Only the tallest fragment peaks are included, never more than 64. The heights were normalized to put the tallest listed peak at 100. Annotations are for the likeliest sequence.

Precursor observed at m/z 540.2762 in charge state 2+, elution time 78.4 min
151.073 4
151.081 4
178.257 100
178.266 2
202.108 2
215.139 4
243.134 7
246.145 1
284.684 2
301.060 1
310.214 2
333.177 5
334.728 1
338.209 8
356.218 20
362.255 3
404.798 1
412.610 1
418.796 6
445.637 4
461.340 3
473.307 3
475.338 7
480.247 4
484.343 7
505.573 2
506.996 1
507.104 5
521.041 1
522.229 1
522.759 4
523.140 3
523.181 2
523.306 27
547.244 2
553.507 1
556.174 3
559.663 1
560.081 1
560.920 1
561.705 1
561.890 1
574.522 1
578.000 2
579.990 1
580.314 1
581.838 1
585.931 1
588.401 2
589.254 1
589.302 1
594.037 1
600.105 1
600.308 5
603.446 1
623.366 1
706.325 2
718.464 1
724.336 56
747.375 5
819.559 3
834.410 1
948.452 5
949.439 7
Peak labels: y2 (246.145), y3 (333.177), y4 (480.247), y6 (724.336), b2 (243.134), b3 (356.218), b5 (600.308), b6 (747.375), b7 (834.410), b8 (948.452), y6-H2O (706.325), b3-H2O (338.209), a2 (215.139)
Call: EIIPM(ox)FSNL
Match confidence: very strong
Other possibilities: n/a
Modifications: oxidation on M5 | Calculated monoisotopic mass: 1078.5369 Da | Precursor error: +0.9 ppm | Matched intensity: 34% | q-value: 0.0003 | Protein match: Serine/threonine-protein phosphatase 2A 65 kDa regulatory subunit A alpha isoform (PPP2R1A, P30153) | Position in protein: 204-212 | Observed mass: 1078.538 Da | Order not fixed by the main ion series: E1-I2, P4-M5

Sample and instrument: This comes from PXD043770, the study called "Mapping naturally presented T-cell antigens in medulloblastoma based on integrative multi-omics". Source organism: Homo sapiens. Recorded for this sample: material: brain tumor tissue; clinical group: medulloblastoma; extract: HLA class I immunoprecipitation (W6/32). The peptides were analyzed without enzymatic digestion. Instrument and fragmentation method: Orbitrap Fusion Lumos, CID.